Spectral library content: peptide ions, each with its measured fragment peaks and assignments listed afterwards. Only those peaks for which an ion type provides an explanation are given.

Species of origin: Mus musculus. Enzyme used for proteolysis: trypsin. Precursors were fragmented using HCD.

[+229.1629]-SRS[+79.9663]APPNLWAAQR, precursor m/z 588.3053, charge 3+
101.072/146 Q immonium
112.088/221 R-NH3 immonium
158.093/142 y1-NH3
159.092/605 W immonium
175.120/637 y1
200.104/114 AQ internal
212.103/141 PN internal
230.171/397 tag ion
237.156/413 b2++
271.667/999 b3-H3PO4++
286.152/130 y2-NH3
307.185/296 b4-H3PO4++
309.156/145 PPN internal
320.655/346 b3++
325.188/110 PNL internal
355.712/142 b5-H3PO4++
357.189/93 y3-NH3
374.215/173 y3
445.253/454 y4
461.261/149 b7-H3PO4++
473.306/116 b2
510.247/138 b7++
542.326/151 b3-H3PO4
613.363/111 b4-H3PO4
631.332/373 y5
744.416/87 y6
858.460/111 y7
955.514/232 y8
1052.566/156 y9
Estimated probability: 99%

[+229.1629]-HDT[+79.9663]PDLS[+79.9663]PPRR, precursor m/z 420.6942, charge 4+
110.072/999 H immonium
112.088/178 R-NH3 immonium
158.093/54 y1-NH3
175.120/507 y1
184.119/197 b1++
214.640/47 y3++
230.171/331 tag ion
241.632/62 b2++
263.167/224 y4++
283.151/193 b3-H3PO4++
297.679/67 y5-H3PO4++
339.236/66 a1
354.220/161 y6-H3PO4++
367.229/287 b1
389.192/48 b5-H3PO4++
411.247/146 y3-NH3
428.274/50 y3
482.258/50 b2
508.302/52 y4-NH3
525.326/44 y4
565.294/65 b3-H3PO4
Estimated probability: 99%

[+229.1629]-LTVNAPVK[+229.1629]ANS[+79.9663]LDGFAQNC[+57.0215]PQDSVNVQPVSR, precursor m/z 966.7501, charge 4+
101.072/162 Q immonium
120.081/325 F immonium
133.043/62 C(cam) immonium
169.134/61 PV-CO internal
175.120/265 y1
197.129/46 PV internal
200.104/115 AQ internal
214.119/120 VN internal
226.119/275 PQ internal
230.171/513 tag ion
244.094/47 QD internal
245.125/56 y2-NH3
262.152/226 y2
275.081/47 NC[+57.0215] internal
315.261/121 a1
341.147/281 PQD internal
343.255/188 b1
428.179/105 PQDS internal
441.246/184 y4-NH3
444.303/287 b2
458.273/999 y4
543.372/165 b3
586.332/320 y5
641.421/351 b8++
657.413/233 b4
676.937/130 b9++
685.400/213 y6
700.457/114 a5
728.453/416 b5
733.961/286 b10++
768.470/372 b11-H3PO4++
799.445/464 y7
825.011/108 b12-H3PO4++
825.516/134 b12-H3PO4++ iso1
882.528/357 b13-H3PO4++
898.511/146 y8
911.034/198 b14-H3PO4++
931.516/52 b13++
960.024/110 b14++
984.573/238 b15-H3PO4++
985.546/451 y9
1020.091/225 b16-H3PO4++
1033.560/139 b15++
1084.122/46 b17-H3PO4++
1100.573/273 y10
1141.139/125 b18-H3PO4++
1228.631/98 y11
1325.684/631 y12
Estimated probability: 99%

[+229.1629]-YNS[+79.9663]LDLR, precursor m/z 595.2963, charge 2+
112.088/43 R-NH3 immonium
158.093/71 y1-NH3
175.120/280 y1
201.124/28 LD-CO internal
229.118/11 LD internal
230.171/211 tag ion
271.177/78 y2-NH3
288.204/999 y2
365.240/61 a1
393.235/81 b1
403.232/11 y3
479.284/11 a2
507.278/70 b2
546.308/147 parent-H3PO4++
576.300/79 b3-H3PO4
689.384/50 b4-H3PO4
699.382/32 y6-H3PO4
804.411/340 b5-H3PO4
Estimated probability: 99%

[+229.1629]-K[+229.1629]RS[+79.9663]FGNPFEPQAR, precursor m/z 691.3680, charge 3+
112.088/141 R-NH3 immonium
120.081/63 F immonium
175.120/339 y1
229.131/62 y2-NH3
230.171/485 tag ion
294.217/71 b1++
363.756/66 b2-NH3++
372.269/142 b2++
406.780/223 b3-H3PO4++
454.242/186 y4-NH3
471.269/608 y4
559.433/67 a1
565.848/158 b6-H3PO4++
587.429/213 b1
614.371/72 b7-H3PO4++
614.833/56 b6++
658.709/999 parent-H3PO4+++
752.427/306 b9-H3PO4++
844.435/317 y7
1162.567/77 y10
1231.586/170 y11-H3PO4
Estimated probability: 99%

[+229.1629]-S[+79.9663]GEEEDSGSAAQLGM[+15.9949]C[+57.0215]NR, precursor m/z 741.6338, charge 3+
101.072/151 Q immonium
102.056/185 E immonium
112.087/127 R-NH3 immonium
175.119/314 y1
230.171/358 tag ion
397.170/115 b1
449.192/160 y3
485.256/116 b3-H3PO4
583.233/403 b3
589.252/999 y5-CH4SO
614.300/104 b4-H3PO4
653.249/455 y5
702.339/655 y6-CH4SO
712.276/464 b4
766.331/132 y6
830.395/321 y7-CH4SO
841.321/438 b5
858.363/170 b6-H3PO4
901.433/404 y8-CH4SO
956.345/466 b6
1169.412/149 b9-H2O
Estimated probability: 99%